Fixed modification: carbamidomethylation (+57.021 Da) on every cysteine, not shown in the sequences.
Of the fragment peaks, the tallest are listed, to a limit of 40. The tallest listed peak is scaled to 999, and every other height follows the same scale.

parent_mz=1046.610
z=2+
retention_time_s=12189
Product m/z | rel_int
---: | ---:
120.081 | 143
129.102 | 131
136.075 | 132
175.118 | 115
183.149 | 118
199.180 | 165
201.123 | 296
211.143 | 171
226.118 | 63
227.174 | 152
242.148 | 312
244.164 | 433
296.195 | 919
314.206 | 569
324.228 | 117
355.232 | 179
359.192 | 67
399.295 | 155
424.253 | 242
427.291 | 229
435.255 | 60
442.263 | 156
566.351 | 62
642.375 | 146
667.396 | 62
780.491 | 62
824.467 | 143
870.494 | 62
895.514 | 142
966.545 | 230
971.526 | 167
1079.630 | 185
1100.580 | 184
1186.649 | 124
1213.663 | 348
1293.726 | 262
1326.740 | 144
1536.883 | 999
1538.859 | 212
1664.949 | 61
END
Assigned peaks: 244.164 is y2 +PK, 359.192 is y3 +D, 642.375 is y6 +ALV, 870.494 is y8 +LD, 971.526 is y9 +T, 1100.580 is y10 +E, 1213.663 is y11 +L, 1326.740 is y12 +I, 1536.883 is y14 +PL, 1664.949 is y15 +Q, 201.123 is b2 +LS, 314.206 is b3 +I, 427.291 is b4 +L, 129.102 is y1-H2O, 824.467 is y15-NH3 2+, 296.195 is b3-H2O, 399.295 is a4, 183.149 is int. PL-CO, 199.180 is int. IL-CO, 211.143 is int. PL, 226.118 is int. QP, 227.174 is int. IL, 242.148 is int. LQ, 324.228 is int. PLI, 355.232 is int. ILQ, 442.263 is int. SILQ, 566.351 is int. PLILE, 667.396 is int. PLILET
Peptide candidates: {"LSILQPLILETLDALVDPK at M+1": "85%"}
Mods: none
Elemental formula: C97H167N21O29
Intensity explained: 78%
Backbone bonds with an ion: 12 of 18
From protein: Magnesium transporter MRS2 homolog, mitochondrial (MRS2, Q9HD23)
Species: Homo sapiens
Neutral mass: 2091.205 Da (M+1 peak)
Order not fixed by the main ion series: L1-S2, P6-L7, L12-D13, A14-V16, P18-K19

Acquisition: The sample was obtained from Homo sapiens. The proteins were cleaved with trypsin. Note that fragmentation was by HCD.